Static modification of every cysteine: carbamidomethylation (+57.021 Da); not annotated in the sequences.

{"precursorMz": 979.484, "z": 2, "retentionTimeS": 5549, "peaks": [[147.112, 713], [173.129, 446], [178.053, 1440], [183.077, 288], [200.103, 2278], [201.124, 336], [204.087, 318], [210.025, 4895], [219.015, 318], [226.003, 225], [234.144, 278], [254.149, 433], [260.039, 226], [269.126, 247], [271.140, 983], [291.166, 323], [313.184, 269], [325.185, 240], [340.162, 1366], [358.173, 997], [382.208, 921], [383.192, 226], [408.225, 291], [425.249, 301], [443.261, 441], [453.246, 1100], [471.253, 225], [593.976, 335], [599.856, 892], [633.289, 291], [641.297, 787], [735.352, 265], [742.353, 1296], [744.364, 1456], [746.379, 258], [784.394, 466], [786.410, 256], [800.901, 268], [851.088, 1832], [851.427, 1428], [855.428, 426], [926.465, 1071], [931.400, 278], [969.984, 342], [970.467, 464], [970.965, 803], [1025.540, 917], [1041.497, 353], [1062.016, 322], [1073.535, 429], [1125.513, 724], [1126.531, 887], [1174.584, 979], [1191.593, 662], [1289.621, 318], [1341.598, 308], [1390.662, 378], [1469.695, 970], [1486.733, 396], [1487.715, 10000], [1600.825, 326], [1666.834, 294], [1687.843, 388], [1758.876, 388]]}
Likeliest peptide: AQASLPTN[Deamidated]TFAITGHGENK
Reliability: 99%
Close rivals: none
Bonds covered: 13 of 18
Source protein: Transcription factor BTF3 (bic, Q9U9Q7)
Protein's organism: Drosophila melanogaster
Measured neutral mass: 1956.953 Da
Residues the ladder does not order: A1-Q2, G14-N18
Marked peaks: {"y1": 147.112, "internal SL-CO": 173.129, "b2-NH3": 183.077, "b2": 200.103, "internal SL": 201.124, "b3": 271.140, "b4-H2O": 340.162, "b4": 358.173, "a5": 443.261, "b5-H2O": 453.246, "b5": 471.253, "internal PTN[Deamidated]TFA": 633.289, "y6": 641.297, "y14-H2O^2+": 735.352, "y7": 742.353, "y14^2+": 744.364, "b8": 784.394, "y15^2+": 800.901, "y8": 855.428, "y9": 926.465, "parent-H2O^2+": 970.467, "parent-NH3^2+": 970.965, "y10": 1073.535, "y11": 1174.584, "y12": 1289.621, "y13": 1390.662, "y14-H2O": 1469.695, "y14": 1487.715, "y15": 1600.825, "y16": 1687.843, "y17": 1758.876}

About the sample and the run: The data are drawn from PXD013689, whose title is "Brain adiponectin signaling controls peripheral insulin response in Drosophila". The specimen is from Drosophila melanogaster. Proteins were subjected to digestion with trypsin. The instrument was Q Exactive.